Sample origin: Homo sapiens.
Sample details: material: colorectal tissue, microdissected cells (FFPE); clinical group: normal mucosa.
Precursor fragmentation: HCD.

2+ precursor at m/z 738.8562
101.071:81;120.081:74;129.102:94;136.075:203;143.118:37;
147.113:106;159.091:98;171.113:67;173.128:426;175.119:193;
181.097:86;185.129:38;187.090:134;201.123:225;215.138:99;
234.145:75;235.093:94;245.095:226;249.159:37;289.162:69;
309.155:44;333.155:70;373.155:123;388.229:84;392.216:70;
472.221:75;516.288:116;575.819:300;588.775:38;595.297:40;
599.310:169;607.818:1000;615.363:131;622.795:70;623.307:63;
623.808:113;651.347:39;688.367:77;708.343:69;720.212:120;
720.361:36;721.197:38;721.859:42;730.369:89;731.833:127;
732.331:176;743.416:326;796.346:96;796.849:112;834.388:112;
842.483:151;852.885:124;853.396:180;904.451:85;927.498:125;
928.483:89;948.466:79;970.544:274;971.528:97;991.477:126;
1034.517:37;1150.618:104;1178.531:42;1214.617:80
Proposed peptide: MMPM(+15.99)QVQVQVNR
Probability: 0.99
Modifications: oxidation on M4
Error: -4.6 ppm
Order not shown by the fragments: P3-M4
Peak annotations:
175.119: y(1)
289.162: y(2)
388.229: y(3)
516.288: y(4)
615.363: y(5)
743.416: y(6)
842.483: y(7)
970.544: y(8)
607.818: y(10)^2+
575.819: y(10)-CH4SO^2+
599.310: y(10)-NH3^2+
235.093: a(2)
373.155: internal PM(+15.99)Q
472.221: internal PM(+15.99)QV
101.071: Q immonium